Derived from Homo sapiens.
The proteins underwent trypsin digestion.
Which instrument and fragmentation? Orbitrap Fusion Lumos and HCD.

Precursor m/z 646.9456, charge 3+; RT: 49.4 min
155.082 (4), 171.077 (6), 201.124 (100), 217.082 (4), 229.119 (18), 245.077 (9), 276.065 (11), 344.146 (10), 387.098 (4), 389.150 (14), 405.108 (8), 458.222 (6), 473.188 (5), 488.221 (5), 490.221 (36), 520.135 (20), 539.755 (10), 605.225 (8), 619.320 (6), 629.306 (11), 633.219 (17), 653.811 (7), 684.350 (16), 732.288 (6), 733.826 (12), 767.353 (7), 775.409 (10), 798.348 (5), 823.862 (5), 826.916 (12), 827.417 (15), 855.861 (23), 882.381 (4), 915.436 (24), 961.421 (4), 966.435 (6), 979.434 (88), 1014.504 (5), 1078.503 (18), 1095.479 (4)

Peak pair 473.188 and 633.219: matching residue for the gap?
gap=160.031; residue=cysteine (C) with carbamidomethylation; residue mass=160.031

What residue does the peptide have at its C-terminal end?
It is lysine (K).

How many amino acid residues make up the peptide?
The peptide has 17 residues.

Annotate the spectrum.
201.124,a2
217.082,DE-CO internal
229.119,b2
245.077,DE internal
276.065,C[Carbamidomethyl]D internal
344.146,b3
387.098,DEC[Carbamidomethyl]-H2O internal
389.150,C[Carbamidomethyl]DI internal
405.108,DEC[Carbamidomethyl] internal
458.222,y9-CH4SO^2+
473.188,b4
488.221,C[Carbamidomethyl]DIV internal
490.221,y9^2+
520.135,DEC[Carbamidomethyl]D internal
539.755,y10^2+
605.225,a5
633.219,b5
653.811,y12^2+
733.826,y13^2+
767.353,y7
798.348,y14^2+
823.862,y15-CH4SO^2+
855.861,y15^2+
882.381,y8
915.436,y9-CH4SO
961.421,y9-H2O
979.434,y9
1014.504,y10-CH4SO
1078.503,y10

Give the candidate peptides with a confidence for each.
DIDEC[Carbamidomethyl]DIVPDAC[Carbamidomethyl]KGGM[Oxidation]K
Posterior probability: 0.99
Competing matches: none found

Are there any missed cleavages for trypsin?
1 skipped, after K13.